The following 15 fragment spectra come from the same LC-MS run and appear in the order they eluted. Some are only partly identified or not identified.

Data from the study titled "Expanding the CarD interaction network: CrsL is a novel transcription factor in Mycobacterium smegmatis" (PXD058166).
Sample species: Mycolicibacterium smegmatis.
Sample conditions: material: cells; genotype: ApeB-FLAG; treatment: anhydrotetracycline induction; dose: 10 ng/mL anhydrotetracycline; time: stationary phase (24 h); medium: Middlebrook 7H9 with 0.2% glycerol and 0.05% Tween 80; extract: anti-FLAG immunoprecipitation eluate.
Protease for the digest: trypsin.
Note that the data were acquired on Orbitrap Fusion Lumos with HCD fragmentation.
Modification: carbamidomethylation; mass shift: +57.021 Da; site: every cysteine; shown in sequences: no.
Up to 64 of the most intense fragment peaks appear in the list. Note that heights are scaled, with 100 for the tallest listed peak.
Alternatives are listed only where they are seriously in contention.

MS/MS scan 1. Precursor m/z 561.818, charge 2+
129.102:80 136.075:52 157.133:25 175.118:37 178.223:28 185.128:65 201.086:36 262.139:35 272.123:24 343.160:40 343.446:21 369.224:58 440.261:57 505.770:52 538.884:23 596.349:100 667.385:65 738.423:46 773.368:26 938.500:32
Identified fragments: 157.133 -> a2, 175.118 -> y1, 185.128 -> b2, 201.086 -> AE internal, 272.123 -> AAE internal, 343.160 -> AAEA internal, 369.224 -> y3, 440.261 -> y4, 596.349 -> y6, 667.385 -> y7, 738.423 -> y8, 938.500 -> y10
Peptide call: IAAEAAGVAPPR
Conf.: very high
Close rivals: none

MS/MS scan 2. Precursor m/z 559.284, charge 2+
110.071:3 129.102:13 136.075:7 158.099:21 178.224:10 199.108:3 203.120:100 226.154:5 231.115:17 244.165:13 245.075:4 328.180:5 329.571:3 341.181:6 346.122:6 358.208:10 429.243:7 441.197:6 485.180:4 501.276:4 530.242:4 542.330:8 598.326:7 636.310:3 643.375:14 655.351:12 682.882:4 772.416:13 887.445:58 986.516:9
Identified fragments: 129.102 -> y1-18, 203.120 -> a2, 226.154 -> y2-18, 231.115 -> b2, 244.165 -> y2, 245.075 -> DE internal, 341.181 -> y3-17, 346.122 -> DET internal, 358.208 -> y3, 429.243 -> y4, 542.330 -> y5, 643.375 -> y6, 772.416 -> y7, 887.445 -> y8, 986.516 -> y9
Peptide call: MVDETLANPK
Conf.: very high
Close rivals: none

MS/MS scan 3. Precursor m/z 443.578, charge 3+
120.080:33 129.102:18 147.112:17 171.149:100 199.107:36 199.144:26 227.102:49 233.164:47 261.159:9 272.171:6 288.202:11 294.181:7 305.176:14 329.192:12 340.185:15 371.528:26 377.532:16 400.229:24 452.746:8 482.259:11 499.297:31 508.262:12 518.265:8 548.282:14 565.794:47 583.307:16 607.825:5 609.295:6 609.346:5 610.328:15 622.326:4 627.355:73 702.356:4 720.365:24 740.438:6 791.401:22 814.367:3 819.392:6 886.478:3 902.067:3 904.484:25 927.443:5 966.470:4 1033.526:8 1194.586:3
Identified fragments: 120.080 -> imm F, 129.102 -> y1-18, 147.112 -> y1, 171.149 -> a2, 199.107 -> PE-28 internal, 199.144 -> b2, 227.102 -> PE internal, 294.181 -> y2, 340.185 -> PEL internal, 377.532 -> y10^3+, 452.746 -> y8^2+, 482.259 -> y4, 508.262 -> y9-18^2+, 548.282 -> PELAH internal, 565.794 -> y10^2+, 583.307 -> y5, 702.356 -> y6-18, 720.365 -> y6, 791.401 -> y7, 886.478 -> y8-18, 904.484 -> y8, 1033.526 -> y9
Peptide call: VVPELAHTSTFK
Conf.: very high
Close rivals: none
Likely interfering peptide: FIQVAGPR (2+, m/z 444.26): 261.159 -> b2, 272.171 -> y2, 329.192 -> y3, 400.229 -> y4, 499.297 -> y5, 627.355 -> y6, 740.438 -> y7

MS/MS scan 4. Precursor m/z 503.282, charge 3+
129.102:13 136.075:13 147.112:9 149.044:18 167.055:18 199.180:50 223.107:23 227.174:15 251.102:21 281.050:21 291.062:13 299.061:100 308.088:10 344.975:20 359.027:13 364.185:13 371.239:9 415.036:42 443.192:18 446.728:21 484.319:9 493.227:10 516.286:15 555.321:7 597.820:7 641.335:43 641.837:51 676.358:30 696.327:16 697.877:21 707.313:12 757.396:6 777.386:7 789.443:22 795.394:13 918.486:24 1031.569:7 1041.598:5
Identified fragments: 129.102 -> y1-18, 136.075 -> imm Y, 147.112 -> y1, 199.180 -> a2, 227.174 -> b2, 364.185 -> LSY internal, 493.227 -> SYIE internal, 516.286 -> y10^2+, 597.820 -> y11^2+, 641.335 -> y12^2+, 641.837 -> y12^2+ isotope, 676.358 -> y7, 697.877 -> y13^2+, 789.443 -> y8, 918.486 -> y9, 1031.569 -> y10
Peptide call: ILSYIEIGKSEGAK
Conf.: very high
Close rivals: none

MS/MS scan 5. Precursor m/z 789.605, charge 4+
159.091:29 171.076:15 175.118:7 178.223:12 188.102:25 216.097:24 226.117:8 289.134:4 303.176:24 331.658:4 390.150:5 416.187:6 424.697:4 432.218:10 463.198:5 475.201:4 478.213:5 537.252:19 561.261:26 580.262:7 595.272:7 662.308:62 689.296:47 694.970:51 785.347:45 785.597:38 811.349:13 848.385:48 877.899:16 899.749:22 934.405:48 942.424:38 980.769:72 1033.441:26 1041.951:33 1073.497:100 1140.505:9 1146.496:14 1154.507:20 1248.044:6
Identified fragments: 159.091 -> imm W, 175.118 -> y1, 188.102 -> a2, 216.097 -> b2, 226.117 -> PQ internal, 303.176 -> y2, 331.658 -> y5^2+, 416.187 -> y6-17^2+, 424.697 -> y6^2+, 432.218 -> y3, 537.252 -> y8^2+, 561.261 -> y4, 595.272 -> HRWD internal, 662.308 -> y5, 694.970 -> b16^3+, 785.347 -> precursor-17^4+, 785.597 -> precursor-17^4+ isotope, 848.385 -> y6, 877.899 -> y13^2+, 942.424 -> y14^2+, 980.769 -> y22^3+, 1033.441 -> b16-17^2+, 1041.951 -> b16^2+, 1073.497 -> y8, 1140.505 -> b9-18, 1154.507 -> b18^2+
Peptide call: NTDELRENWNESHRWDPQWTEEQR
Conf.: high
Close rivals: none

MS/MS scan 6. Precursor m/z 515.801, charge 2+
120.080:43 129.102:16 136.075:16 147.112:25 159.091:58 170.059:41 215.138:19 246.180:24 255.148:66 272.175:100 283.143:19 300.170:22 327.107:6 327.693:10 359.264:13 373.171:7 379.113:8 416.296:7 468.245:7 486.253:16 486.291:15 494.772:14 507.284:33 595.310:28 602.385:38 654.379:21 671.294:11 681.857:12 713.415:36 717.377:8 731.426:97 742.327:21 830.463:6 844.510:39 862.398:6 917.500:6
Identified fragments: 129.102 -> y1-18, 147.112 -> y1, 159.091 -> imm W, 246.180 -> y2, 272.175 -> a2, 300.170 -> b2, 359.264 -> y3, 373.171 -> ESGV internal, 507.284 -> precursor-17^2+, 602.385 -> y6, 713.415 -> y7-18, 731.426 -> y7, 844.510 -> y8
Peptide call: WLESGVIVK
Conf.: very high
Close rivals: none

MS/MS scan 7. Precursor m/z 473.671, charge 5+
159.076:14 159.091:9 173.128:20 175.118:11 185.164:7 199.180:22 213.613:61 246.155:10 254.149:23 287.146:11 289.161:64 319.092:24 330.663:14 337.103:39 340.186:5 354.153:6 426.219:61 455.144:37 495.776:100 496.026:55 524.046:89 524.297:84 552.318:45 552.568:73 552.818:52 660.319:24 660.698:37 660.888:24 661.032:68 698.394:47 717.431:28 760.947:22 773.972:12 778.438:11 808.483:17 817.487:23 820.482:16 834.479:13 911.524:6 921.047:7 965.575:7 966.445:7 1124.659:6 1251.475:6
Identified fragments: 159.076 -> b2, 175.118 -> y1, 213.613 -> y4^2+, 254.149 -> b3-18, 287.146 -> y5^2+, 289.161 -> y3, 330.663 -> y6^2+, 426.219 -> y4, 660.319 -> y6, 660.698 -> y19^3+, 661.032 -> y19^3+ isotope, 698.394 -> y20^3+, 760.947 -> b15^2+
Peptide call: ASLIVATRVPDRVAAALSFHGGR
Conf.: high
Close rivals: none

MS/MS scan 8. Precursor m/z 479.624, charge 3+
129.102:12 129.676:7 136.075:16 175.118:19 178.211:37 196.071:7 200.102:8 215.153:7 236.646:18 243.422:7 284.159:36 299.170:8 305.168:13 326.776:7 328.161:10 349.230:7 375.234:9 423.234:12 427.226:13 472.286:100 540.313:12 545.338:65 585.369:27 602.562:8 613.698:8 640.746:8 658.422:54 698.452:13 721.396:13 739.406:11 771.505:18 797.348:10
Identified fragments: 175.118 -> y1, 200.102 -> b2, 236.646 -> y4^2+, 299.170 -> AQV internal, 328.161 -> b3, 375.234 -> y3, 427.226 -> b4, 472.286 -> y4, 540.313 -> b5, 585.369 -> y5, 698.452 -> y6, 721.396 -> b7-18, 739.406 -> b7
Peptide call: QAQVLAQILPTVR
Conf.: very high
Close rivals: none

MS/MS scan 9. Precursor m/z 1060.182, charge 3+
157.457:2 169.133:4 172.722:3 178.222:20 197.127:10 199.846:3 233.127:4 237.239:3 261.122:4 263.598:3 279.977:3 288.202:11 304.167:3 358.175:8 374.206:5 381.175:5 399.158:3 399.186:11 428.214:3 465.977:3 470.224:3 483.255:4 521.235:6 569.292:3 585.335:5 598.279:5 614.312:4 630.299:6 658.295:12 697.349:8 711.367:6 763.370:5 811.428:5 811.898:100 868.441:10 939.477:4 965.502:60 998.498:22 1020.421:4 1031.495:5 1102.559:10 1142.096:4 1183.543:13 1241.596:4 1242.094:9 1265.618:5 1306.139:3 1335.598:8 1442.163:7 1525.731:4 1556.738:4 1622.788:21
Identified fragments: 169.133 -> a2, 197.127 -> b2, 233.127 -> PY-28 internal, 261.122 -> PY internal, 288.202 -> y2, 358.175 -> PPY internal, 374.206 -> PYL internal, 381.175 -> PGPE internal, 399.186 -> PVSD internal, 428.214 -> DAQL internal, 470.224 -> PVSDA internal, 483.255 -> y9^2+, 521.235 -> PPYY internal, 569.292 -> b6, 585.335 -> y5, 598.279 -> PVSDAQ internal, 658.295 -> PPYYH internal, 697.349 -> b7, 763.370 -> y13^2+, 811.428 -> y7, 811.898 -> y14^2+, 868.441 -> y8, 939.477 -> b9, 965.502 -> y9, 998.498 -> y17^2+, 1102.559 -> y10, 1183.543 -> b11, 1241.596 -> y21^2+, 1242.094 -> y21^2+ isotope, 1265.618 -> y11, 1442.163 -> y25^2+, 1525.731 -> y13, 1556.738 -> b14, 1622.788 -> y14
Peptide call: VPVSDAQLEEDPYLPPYYHPGPEAPEIR
Conf.: very high
Close rivals: none

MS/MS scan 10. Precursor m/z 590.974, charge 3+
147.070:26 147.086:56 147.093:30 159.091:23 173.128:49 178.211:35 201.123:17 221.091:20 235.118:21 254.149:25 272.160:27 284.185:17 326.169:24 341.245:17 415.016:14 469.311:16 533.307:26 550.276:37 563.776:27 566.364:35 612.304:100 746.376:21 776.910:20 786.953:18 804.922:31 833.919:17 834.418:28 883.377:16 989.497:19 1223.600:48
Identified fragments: 159.091 -> imm W, 221.091 -> b2, 254.149 -> GLT-18 internal, 272.160 -> GLT internal, 563.776 -> y9^2+, 612.304 -> y10^2+, 989.497 -> y8, 1223.600 -> y10
Peptide call: YGLTIPHDLVEEAWK
Conf.: high
Close rivals: none

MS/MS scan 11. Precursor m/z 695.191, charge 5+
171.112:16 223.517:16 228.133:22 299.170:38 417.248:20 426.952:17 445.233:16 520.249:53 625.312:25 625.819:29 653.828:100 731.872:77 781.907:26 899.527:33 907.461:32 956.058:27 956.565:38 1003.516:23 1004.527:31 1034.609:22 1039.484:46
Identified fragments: 171.112 -> b2, 228.133 -> b3, 299.170 -> b4, 520.249 -> y9^2+, 625.312 -> y11^2+, 625.819 -> y11^2+ isotope, 653.828 -> y12^2+, 731.872 -> y14^2+, 899.527 -> b18^2+, 956.058 -> b19^2+, 956.565 -> b19^2+ isotope, 1003.516 -> y19^2+, 1039.484 -> y9
Peptide call: AVGAVLSRFPGLAKVPAYLVGVGPLPEHAPDFAR
Conf.: high
Close rivals: none

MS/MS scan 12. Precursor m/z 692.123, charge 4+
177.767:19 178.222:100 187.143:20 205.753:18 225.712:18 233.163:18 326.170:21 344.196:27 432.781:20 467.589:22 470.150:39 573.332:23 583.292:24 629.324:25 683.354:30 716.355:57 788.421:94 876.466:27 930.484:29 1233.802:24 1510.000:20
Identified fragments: 583.292 -> b11^2+, 629.324 -> y7, 683.354 -> b13^2+, 716.355 -> y8, 788.421 -> b15^2+, 930.484 -> y10
Peptide call: DGKDEIIHSVAVTPLFLTLSGGGPDVK
Conf.: low
Close rivals: none

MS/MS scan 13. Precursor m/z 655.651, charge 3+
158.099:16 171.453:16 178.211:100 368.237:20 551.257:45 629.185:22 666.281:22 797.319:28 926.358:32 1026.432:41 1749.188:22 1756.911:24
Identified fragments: 551.257 -> y5, 666.281 -> y6, 797.319 -> y7, 926.358 -> y8
Peptide call: EQTLNQLLVEMDGFGDR
Conf.: high
Close rivals: none

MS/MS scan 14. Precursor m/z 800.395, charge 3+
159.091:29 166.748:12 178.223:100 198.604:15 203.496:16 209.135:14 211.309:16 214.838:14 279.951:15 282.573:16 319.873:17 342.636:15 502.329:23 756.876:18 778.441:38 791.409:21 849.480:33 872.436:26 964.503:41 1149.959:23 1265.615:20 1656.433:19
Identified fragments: 159.091 -> imm W, 502.329 -> y4, 778.441 -> y6, 849.480 -> y7, 872.436 -> b8, 964.503 -> y8, 1265.615 -> y10
Peptide call: TDRLPMSAYVDWDAFETLLR
Conf.: high
Close rivals: none

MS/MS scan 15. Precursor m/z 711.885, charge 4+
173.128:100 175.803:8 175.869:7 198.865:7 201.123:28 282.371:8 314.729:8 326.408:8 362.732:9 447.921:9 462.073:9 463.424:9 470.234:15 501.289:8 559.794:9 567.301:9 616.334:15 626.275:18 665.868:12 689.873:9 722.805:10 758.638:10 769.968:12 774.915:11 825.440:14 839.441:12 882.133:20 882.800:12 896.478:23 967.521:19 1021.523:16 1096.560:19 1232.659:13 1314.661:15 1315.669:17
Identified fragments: 173.128 -> a2, 201.123 -> b2, 470.234 -> y4, 825.440 -> y7, 882.133 -> y25^3+, 896.478 -> y8, 967.521 -> y9, 1096.560 -> y10, 1314.661 -> y12, 1315.669 -> y12 isotope
Peptide call: SIVGETLHGIVDPLVFAEAAELIADHK
Conf.: high
Close rivals: none